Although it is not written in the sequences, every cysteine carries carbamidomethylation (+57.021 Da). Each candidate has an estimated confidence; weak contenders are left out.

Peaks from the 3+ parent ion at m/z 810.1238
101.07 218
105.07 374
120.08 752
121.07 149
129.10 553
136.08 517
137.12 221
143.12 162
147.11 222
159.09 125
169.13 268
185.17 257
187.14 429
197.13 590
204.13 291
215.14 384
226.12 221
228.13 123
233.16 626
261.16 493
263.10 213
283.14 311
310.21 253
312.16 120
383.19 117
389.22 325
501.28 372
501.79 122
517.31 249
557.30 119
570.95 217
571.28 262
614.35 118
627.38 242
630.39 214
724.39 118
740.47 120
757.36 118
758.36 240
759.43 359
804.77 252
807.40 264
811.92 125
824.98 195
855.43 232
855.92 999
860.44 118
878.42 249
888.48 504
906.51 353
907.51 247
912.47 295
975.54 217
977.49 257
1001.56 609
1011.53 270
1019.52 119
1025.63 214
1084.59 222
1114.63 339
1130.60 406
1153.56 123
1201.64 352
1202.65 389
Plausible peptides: {"FLEQQNKILLAELEQ(deam)LKGQGK": "99%"}
Share of listed intensity explained: 41%
Protein: Vimentin (VIM, P08670)
Species: Homo sapiens
Ions assigned: 101.07 [Imm-Q] | 120.08 [Imm-F] | 129.10 [y1-H2O] | 147.11 [y1] | 204.13 [y2] | 233.16 [a2] | 261.16 [b2] | 389.22 [y4] | 501.28 [b8++] | 517.31 [y5] | 614.35 [b10++] | 630.39 [y6] | 759.43 [y7] | 888.48 [y8] | 1001.56 [b8] | 1084.59 [y19++] | 1114.63 [b9] | 1130.60 [y10] | 1201.64 [y11] | 1202.65 [y11 iso1]

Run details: Source species: Homo sapiens. The sample: material: FFPE prostate tissue; extract: whole cell protein extract; method: super-SILAC spike-in, SAX fractionation, Q Exactive. Proteins were proteolysed with trypsin. The data were collected using HCD fragmentation.